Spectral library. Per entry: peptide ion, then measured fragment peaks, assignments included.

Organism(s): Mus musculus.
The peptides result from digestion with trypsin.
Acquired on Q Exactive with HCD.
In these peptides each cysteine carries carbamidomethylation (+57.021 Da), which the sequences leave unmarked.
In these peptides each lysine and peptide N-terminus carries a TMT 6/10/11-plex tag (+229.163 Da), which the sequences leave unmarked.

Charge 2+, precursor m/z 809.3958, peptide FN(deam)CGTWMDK
-----
    110.072 3
    120.081 4 immonium F
    124.087 7
    136.076 4
    158.092 2
    159.092 2 immonium W
    173.150 3
    175.119 8
    176.160 6
    186.153 6
    188.160 10
    229.167 3
    230.170 100 cleaved tag
    248.180 3
    288.203 8
    349.244 13 a1
    376.276 55 y1
    377.239 19 b1
    394.265 3
    395.250 8
    420.280 7
    442.248 7
    462.229 4
    470.759 7
    491.302 8 y2
    492.266 67 b2
    505.319 3
    588.355 4
    622.344 6 y3
    636.360 3
    652.298 2 b3
    732.414 4
    818.406 3
    966.490 2 y6
    1109.505 3 y7-NH3
    1126.522 7 y7
    1128.515 4
    1242.533 2
    1243.520 3
    1461.651 3
-----
Reliability: high

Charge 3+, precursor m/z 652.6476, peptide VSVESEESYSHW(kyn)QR
-----
    102.055 82 immonium E
    110.072 57 immonium H
    136.076 90 immonium Y
    158.093 13 y1-NH3
    174.055 15
    175.119 50 y1
    199.071 31 ES-H2O internal
    217.082 25 ES internal
    223.108 22
    225.098 24 SH internal
    230.170 68 cleaved tag
    241.082 14
    301.243 17 a1
    303.177 25 y2
    315.659 31 y4²⁺
    328.140 13 HW(kyn) internal
    329.239 36 b1
    355.070 14
    376.276 13
    398.260 14 b2-H2O
    416.271 70 b2
    476.225 53 y3-NH3
    487.344 20 a3
    493.252 47 y3
    497.330 16 b3-H2O
    515.339 69 b3
    616.386 20 a4
    630.311 47 y4
    644.381 100 b4
    713.403 38 b5-H2O
    717.343 78 y5
    731.414 42 b5
    832.460 15 a6
    842.447 13 b6-H2O
    860.456 41 b6
    880.404 24 y6
    967.437 30 y7
    989.500 23 b7
    1058.523 15 b8-H2O
    1096.473 12 y8
-----
Reliability: fairly high

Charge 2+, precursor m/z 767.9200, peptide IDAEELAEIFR
-----
    102.055 10 immonium E
    110.072 9
    113.071 14
    120.081 20 immonium F
    136.076 20
    141.066 12
    158.092 12 y1-NH3
    175.119 50 y1
    187.054 8
    188.160 9
    190.097 13
    201.087 11 AE internal
    202.064 13
    204.080 20
    230.170 100 cleaved tag
    232.075 9
    251.103 8
    270.109 7
    305.161 16 y2-NH3
    315.260 27 a1
    322.188 10 y2
    343.254 18 b1
    413.215 9
    435.272 29 y3
    458.281 60 b2
    529.317 11 b3
    658.362 17 b4
    677.361 8
    748.436 16 y6
    787.403 50 b5
    877.478 11 y7
    900.487 19 b6
    971.526 19 b7
    1077.557 32 y9
    1100.564 20 b8
    1192.584 13 y10
    1376.708 9
    1377.703 15
    1378.710 19
    1379.714 19
-----
Reliability: high